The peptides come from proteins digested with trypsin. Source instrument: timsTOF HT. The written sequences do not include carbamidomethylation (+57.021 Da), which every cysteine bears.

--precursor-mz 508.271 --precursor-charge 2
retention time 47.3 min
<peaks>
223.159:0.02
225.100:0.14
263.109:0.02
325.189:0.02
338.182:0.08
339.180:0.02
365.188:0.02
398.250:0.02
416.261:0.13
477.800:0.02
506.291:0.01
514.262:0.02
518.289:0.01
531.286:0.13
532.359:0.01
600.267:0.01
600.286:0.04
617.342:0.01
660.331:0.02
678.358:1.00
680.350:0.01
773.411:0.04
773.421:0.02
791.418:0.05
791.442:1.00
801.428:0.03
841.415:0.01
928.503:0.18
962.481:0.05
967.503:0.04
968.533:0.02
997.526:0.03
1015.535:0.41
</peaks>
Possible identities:
1) SHIFDQLR, 99%
Modifications: none | Cleavages seen: 6 of 7 | Neutral mass: 1014.527 Da
Interpreted peaks: 225.100 b2; 338.182 b3; 398.250 y3-H2O; 416.261 y3; 514.262 y4-NH3; 531.286 y4; 600.286 b5; 678.358 y5; 773.421 y6-H2O; 791.442 y6; 841.415 b7; 928.503 y7; 1015.535 p